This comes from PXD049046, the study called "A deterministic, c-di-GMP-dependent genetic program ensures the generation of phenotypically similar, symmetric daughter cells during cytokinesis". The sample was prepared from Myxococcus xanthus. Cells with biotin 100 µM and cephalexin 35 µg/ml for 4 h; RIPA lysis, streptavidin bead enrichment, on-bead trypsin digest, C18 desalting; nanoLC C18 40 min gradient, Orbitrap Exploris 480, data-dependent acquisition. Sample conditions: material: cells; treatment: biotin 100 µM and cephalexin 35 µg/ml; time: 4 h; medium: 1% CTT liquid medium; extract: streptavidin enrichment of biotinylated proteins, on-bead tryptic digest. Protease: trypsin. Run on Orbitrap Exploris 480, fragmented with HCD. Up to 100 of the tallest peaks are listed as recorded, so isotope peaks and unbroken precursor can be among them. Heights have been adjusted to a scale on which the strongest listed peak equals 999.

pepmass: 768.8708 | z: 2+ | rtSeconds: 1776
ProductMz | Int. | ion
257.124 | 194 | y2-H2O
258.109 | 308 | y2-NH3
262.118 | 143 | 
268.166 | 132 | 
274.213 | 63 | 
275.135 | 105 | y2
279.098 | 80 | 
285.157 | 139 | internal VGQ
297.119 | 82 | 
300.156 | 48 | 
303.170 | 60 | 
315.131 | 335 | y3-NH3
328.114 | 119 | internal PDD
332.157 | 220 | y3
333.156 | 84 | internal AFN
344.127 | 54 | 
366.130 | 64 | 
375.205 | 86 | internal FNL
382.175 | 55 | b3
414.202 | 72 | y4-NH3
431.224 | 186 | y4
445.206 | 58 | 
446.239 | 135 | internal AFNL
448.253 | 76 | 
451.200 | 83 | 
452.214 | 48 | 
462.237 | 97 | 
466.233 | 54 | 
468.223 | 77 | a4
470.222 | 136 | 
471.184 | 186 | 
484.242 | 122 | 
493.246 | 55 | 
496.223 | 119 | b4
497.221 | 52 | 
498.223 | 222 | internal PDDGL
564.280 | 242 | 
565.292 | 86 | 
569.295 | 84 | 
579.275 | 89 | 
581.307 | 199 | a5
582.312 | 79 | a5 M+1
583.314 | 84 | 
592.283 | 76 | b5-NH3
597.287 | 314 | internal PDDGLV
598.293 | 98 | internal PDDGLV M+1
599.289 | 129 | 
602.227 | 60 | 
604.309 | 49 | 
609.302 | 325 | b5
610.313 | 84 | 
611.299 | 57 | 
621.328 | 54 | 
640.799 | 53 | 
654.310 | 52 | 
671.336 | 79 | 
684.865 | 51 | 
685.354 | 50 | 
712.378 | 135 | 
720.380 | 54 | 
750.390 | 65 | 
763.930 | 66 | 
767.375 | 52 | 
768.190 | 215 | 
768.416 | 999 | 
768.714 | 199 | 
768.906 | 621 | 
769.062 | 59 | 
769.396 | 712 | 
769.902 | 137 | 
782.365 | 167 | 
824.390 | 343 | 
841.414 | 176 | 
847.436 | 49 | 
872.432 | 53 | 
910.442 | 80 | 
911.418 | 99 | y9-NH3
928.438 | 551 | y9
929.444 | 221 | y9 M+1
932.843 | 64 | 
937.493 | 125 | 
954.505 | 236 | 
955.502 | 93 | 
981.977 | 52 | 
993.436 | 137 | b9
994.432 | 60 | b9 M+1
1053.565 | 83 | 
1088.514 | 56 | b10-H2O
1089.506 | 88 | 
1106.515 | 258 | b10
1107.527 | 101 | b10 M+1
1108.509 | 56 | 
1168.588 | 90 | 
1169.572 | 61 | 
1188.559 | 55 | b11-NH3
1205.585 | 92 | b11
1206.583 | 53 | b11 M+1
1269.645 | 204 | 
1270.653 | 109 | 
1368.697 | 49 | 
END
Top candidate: YAFNLPDDGLVGQQ (confidence 99%)
Modifications: none; Calculated monoisotopic mass: 1535.7256 Da; Precursor mass error: +0.9 ppm; Cleavages seen: 7 of 13; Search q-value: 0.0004; Source protein: 1,4-dihydroxy-2-naphthoyl-CoA synthase (menB, A0A4Y6B1Y3); Taxon: Myxococcus xanthus; Neutral mass: 1535.727 Da; Order not fixed by the main ion series: Y1-F3, P6-G9